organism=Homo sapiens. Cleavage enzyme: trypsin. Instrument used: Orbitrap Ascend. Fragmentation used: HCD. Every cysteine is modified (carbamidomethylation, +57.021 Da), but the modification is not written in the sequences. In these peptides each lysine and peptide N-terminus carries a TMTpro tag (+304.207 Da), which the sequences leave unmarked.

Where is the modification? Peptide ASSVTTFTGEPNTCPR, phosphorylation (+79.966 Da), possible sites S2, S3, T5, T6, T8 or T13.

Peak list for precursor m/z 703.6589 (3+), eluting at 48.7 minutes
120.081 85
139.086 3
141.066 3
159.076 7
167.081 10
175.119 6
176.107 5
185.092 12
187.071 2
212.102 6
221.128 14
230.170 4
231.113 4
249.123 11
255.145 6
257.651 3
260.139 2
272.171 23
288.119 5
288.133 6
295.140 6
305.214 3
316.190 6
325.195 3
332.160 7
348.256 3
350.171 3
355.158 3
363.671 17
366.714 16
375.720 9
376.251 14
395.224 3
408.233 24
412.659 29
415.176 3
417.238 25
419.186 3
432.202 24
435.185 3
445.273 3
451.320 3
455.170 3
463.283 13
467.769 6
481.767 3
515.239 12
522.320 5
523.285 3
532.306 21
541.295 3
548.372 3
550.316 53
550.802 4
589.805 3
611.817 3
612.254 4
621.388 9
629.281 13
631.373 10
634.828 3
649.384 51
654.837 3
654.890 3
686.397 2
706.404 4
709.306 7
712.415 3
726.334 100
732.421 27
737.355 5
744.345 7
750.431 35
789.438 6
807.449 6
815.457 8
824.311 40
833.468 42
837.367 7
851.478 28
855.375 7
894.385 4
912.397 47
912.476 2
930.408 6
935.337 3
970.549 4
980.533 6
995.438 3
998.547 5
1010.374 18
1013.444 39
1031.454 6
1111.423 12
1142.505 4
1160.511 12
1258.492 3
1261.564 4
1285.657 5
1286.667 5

site: T13 | peptide: ASSVTTFTGEPNT[Phospho]CPR. A fit to y6²⁺ at 412.659, y6 at 824.311 and y8 at 1010.374 is obtained with T13 and not with T8. y6²⁺ at 412.659, y6 at 824.311 and b6 at 851.478 can be explained by T13 but not by T6. The assignment to T13 agrees with y6²⁺ at 412.659, b5 at 750.431 and y6 at 824.311, while the assignment to T5 does not.

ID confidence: very strong, 99%
Peak annotations:
| m/z | ion |
|---|---|
| 120.081 | F immonium |
| 141.066 | int TG-H2O |
| 159.076 | int TG |
| 175.119 | y1 |
| 187.071 | int GE |
| 212.102 | int PN |
| 221.128 | int TF-CO |
| 231.113 | int TF-H2O |
| 249.123 | int TF |
| 255.145 | y2-NH3 |
| 272.171 | y2 |
| 288.119 | int TGE |
| 305.214 | whole tag |
| 332.160 | int TTF-H2O |
| 348.256 | a1 |
| 350.171 | int TTF |
| 363.671 | y6-H3PO4²⁺ |
| 376.251 | b1 |
| 412.659 | y6²⁺ |
| 415.176 | y3-NH3 |
| 432.202 | y3 |
| 435.185 | int FTGE |
| 445.273 | b2-H2O |
| 463.283 | b2 |
| 515.239 | y4-H3PO4 |
| 522.320 | a3 |
| 532.306 | b3-H2O |
| 550.316 | b3 |
| 621.388 | a4 |
| 629.281 | y5-H3PO4 |
| 631.373 | b4-H2O |
| 649.384 | b4 |
| 726.334 | y6-H3PO4 |
| 732.421 | b5-H2O |
| 750.431 | b5 |
| 824.311 | y6 |
| 833.468 | b6-H2O |
| 851.478 | b6 |
| 855.375 | y7-H3PO4 |
| 912.397 | y8-H3PO4 |
| 935.337 | y7-H2O |
| 970.549 | a7 |
| 980.533 | b7-H2O |
| 998.547 | b7 |
| 1010.374 | y8 |
| 1013.444 | y9-H3PO4 |
| 1111.423 | y9 |
| 1160.511 | y10-H3PO4 |
| 1258.492 | y10 |
| 1261.564 | y11-H3PO4 |
| 1285.657 | b10 |
| 1286.667 | b10 M+1 |